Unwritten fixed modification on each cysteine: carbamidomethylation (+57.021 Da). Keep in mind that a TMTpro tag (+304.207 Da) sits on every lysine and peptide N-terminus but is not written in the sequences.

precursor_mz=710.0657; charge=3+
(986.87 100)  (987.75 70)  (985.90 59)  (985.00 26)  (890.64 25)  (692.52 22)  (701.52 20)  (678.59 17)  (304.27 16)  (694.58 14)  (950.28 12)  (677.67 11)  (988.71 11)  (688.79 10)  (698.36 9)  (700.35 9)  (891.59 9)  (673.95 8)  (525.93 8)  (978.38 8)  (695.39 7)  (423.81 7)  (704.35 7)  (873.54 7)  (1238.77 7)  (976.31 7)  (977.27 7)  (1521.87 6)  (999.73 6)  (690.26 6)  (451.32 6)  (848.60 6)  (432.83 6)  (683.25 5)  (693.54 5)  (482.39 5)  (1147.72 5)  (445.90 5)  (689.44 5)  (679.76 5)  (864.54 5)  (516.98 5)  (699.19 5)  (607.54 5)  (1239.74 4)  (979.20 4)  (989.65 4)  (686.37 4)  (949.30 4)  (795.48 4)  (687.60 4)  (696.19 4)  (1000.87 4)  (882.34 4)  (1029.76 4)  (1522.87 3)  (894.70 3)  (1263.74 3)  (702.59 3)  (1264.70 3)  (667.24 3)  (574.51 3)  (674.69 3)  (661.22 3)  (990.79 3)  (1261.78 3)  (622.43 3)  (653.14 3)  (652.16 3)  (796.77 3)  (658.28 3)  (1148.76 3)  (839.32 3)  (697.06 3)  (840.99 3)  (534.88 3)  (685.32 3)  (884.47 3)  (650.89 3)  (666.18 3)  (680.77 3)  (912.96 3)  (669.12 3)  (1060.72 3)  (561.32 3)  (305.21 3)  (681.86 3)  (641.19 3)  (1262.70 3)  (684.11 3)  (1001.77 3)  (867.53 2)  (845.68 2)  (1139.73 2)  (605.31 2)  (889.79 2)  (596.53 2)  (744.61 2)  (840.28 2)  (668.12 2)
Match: GSSSATSVSAVPADRK
Posterior probability: 90%
Calculated mass: 2127.1781 Da
Precursor mass error: -1.3 ppm
Matched intensity: 17%
Protein match: Zinc finger protein 185 (ZNF185, O15231)
Neutral mass: 2127.175 Da
Peak identities:
304.27  y2++
451.32  y1
574.51  y8++
607.54  y2
694.58  b5
695.39  b5 isotope
795.48  b6
864.54  b7-H2O
890.64  y5
891.59  y5 isotope
1060.72  y7
1139.73  b10
1147.72  y8
1148.76  y8 isotope
1238.77  b11
1239.74  b11 isotope
1521.87  b14
1522.87  b14 isotope

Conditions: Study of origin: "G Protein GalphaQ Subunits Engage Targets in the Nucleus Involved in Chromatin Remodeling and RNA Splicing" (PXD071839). Sample from Homo sapiens. Experimental condition: strain: HEK293A; material: cells; extract: streptavidin pulldown of biotinylated proteins; multiplexed conditions: Galphaq(Q209L)-TurboID, Galphaq(wild type)-TurboID, TurboID-CaaX control. The enzyme used for digestion was trypsin. Acquisition: CID on Orbitrap Fusion. Expect fragment mass errors of up to 0.5 m/z.